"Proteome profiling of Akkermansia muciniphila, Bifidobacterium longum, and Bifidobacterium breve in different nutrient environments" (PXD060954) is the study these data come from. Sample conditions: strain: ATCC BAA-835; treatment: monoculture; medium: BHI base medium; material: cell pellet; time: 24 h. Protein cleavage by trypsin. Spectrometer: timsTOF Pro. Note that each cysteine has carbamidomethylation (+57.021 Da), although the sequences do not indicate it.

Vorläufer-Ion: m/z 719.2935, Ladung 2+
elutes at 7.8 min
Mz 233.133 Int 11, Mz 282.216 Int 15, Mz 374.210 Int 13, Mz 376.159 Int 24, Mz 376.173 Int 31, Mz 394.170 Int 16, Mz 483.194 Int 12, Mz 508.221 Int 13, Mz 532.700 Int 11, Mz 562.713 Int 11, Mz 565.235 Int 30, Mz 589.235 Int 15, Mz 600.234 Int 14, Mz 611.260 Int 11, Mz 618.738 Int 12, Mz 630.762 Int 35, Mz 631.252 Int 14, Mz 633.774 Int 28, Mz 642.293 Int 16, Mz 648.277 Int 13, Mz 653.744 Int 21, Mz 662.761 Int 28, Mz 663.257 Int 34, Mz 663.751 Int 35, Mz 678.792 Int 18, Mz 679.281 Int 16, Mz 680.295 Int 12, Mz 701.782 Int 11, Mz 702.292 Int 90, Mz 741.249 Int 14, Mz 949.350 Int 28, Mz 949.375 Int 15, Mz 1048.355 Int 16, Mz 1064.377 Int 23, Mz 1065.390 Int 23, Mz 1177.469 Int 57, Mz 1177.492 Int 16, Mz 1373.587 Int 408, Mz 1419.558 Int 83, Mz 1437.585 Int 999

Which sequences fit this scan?
IM[Oxidation]IDCSHGNSCK, probability 0.90

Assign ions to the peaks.
a2 233.13, b3 374.21, y3-H2O 376.16, y3 394.17, y4 508.22, y9^2 532.70, y5 565.24, y10^2 589.24, b5-H2O 631.25, y11-H2O^2 653.74, y11^2 662.76, y11^2 13C 663.26, y6 702.29, y8 949.35, y9 1064.38, y10 1177.47, precursor 1437.59

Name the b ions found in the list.
b3.